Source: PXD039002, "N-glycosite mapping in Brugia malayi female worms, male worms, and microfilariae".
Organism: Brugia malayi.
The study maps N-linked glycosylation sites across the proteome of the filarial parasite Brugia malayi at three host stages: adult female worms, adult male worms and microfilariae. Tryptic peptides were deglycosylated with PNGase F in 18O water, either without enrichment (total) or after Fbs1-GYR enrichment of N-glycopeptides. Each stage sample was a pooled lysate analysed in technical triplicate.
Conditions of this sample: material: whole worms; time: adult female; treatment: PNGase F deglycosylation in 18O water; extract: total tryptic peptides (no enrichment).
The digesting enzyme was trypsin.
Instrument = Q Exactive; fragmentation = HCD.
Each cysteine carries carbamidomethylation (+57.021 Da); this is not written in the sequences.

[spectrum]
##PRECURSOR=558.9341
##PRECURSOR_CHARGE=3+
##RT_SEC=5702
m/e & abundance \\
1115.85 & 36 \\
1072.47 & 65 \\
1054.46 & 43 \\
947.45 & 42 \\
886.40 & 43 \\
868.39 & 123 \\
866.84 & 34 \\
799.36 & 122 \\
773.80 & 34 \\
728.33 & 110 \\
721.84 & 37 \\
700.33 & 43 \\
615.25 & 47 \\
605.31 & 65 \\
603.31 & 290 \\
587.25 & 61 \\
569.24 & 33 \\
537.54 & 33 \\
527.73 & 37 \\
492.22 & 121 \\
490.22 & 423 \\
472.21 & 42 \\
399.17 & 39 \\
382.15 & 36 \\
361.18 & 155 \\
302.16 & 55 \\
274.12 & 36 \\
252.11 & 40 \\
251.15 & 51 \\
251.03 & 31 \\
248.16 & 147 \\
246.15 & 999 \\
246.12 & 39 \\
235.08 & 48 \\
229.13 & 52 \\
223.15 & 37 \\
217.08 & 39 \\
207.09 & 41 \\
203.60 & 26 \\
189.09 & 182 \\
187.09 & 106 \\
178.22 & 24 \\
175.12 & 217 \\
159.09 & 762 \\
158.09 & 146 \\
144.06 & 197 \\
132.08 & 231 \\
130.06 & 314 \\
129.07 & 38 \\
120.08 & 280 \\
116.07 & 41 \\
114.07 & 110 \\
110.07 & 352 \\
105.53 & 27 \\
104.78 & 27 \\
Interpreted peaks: 175.12 y1 +R; 246.15 y2 +A; 361.18 y3 +D; 490.22 y4 +E; 603.31 y5 +L; 302.16 y5²⁺; 947.45 y8 +ASW; 217.08 b2 +DT; 615.25 b5 +FNH; 728.33 b6 +L; 799.36 b7 +A; 886.40 b8 +S; 1072.47 b9 +W; 158.09 y1-NH3; 229.13 y2-NH3; 472.21 y4-H2O; 868.39 b8-H2O; 1054.46 b9-H2O; 527.73 b9-H2O²⁺; 189.09 a2; 587.25 a5; 700.33 a6; 223.15 int HL-CO; 246.12 int SW-CO; 251.15 int HL; 252.11 int NH; 274.12 int SW; 399.17 int FNH; 110.07 immonium H; 120.08 immonium F; 159.09 immonium W
Suggested sequence: DTFNHLASWLEDAR
Probability correct: 0.99
Modifications: none
Intensity explained: 73%
Backbone bonds with an ion: 10 of 13
Protein: BMA-UNC-108 (Bma-unc-108, A0A0J9Y4F1)
Location: 92-105
Protein's organism: Brugia malayi
Measured neutral mass: 1673.780 Da
Order taken from the database: D1-T2, F3-H5